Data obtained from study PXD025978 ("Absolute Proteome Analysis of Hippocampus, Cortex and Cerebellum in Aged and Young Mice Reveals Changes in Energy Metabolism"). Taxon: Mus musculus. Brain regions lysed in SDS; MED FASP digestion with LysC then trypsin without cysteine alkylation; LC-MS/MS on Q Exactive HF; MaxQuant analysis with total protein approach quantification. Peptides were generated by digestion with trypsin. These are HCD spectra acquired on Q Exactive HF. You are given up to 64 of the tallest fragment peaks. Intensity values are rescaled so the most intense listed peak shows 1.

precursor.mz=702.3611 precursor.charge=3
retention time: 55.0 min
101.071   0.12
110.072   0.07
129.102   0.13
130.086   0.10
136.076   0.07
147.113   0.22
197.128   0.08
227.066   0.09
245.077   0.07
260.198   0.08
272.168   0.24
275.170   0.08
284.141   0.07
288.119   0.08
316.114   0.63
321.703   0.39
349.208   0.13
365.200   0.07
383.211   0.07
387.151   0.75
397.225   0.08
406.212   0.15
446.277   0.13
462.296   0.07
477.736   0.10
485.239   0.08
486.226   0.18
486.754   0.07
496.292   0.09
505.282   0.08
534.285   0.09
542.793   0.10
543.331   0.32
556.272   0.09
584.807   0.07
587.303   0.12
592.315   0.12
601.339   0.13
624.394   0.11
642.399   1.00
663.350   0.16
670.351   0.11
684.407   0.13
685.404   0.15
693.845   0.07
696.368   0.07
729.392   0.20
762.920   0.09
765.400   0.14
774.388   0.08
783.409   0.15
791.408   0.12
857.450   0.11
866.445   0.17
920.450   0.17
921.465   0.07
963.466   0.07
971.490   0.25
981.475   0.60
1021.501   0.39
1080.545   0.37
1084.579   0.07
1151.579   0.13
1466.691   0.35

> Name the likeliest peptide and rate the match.
TERTIQQNITEQASVMQK
Confidence: secure

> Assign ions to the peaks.
101.071 -> Q immonium, 129.102 -> y1-H2O, 130.086 -> y1-NH3, 147.113 -> y1, 275.170 -> y2, 365.200 -> b6++, 406.212 -> y3, 477.736 -> b8-NH3++, 505.282 -> y4, 534.285 -> b9-NH3++, 542.793 -> b9++, 584.807 -> b10-NH3++, 592.315 -> y5, 601.339 -> b5, 663.350 -> y6, 729.392 -> b6, 774.388 -> y7-NH3, 791.408 -> y7, 857.450 -> b7, 920.450 -> y8, 971.490 -> b8, 1021.501 -> y9, 1084.579 -> b9

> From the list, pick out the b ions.
b5, b6, b7, b8 and b9.

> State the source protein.
Deubiquitinating protein VCPIP1 (Vcpip1, Q8CDG3), residues 711 to 728.

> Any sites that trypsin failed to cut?
Count: 1. Location: after R3.